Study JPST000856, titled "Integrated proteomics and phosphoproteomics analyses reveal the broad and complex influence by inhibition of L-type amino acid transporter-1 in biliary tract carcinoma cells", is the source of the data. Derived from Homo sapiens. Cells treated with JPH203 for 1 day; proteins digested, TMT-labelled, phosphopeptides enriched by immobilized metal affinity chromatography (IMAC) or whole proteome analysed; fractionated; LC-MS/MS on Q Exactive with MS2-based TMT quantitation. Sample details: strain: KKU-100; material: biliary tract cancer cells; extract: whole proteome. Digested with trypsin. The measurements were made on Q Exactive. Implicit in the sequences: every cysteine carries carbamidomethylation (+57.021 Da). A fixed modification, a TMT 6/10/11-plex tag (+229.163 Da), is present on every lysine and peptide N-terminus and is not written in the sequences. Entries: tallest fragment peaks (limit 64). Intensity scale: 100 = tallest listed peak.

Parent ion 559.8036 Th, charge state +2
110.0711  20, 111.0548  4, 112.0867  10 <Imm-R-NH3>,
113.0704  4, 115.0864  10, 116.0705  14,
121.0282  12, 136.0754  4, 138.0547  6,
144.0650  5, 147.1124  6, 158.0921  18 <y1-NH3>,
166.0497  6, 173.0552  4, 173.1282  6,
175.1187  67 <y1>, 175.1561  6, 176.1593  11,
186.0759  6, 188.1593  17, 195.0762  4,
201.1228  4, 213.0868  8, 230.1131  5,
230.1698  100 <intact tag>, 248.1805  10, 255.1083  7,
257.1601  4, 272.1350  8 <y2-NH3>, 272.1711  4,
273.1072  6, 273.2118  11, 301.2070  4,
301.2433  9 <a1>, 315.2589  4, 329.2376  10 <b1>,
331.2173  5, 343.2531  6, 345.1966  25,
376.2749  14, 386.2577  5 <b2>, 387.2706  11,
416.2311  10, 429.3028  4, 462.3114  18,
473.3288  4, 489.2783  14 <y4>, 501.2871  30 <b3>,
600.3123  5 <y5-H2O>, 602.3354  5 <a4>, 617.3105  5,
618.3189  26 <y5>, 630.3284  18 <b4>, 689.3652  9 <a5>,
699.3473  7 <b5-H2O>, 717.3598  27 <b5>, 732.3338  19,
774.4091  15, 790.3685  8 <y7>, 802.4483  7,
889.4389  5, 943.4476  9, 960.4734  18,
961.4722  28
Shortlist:
* VGN[Deamidated]ESLNR 99%
Monoisotopic mass: 1117.5930 Da
Error: -0.4 ppm
Explained intensity: 47%
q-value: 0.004
Taxon: Homo sapiens
Neutral mass: 1117.593 Da
Stretches of unproven order: L6-N7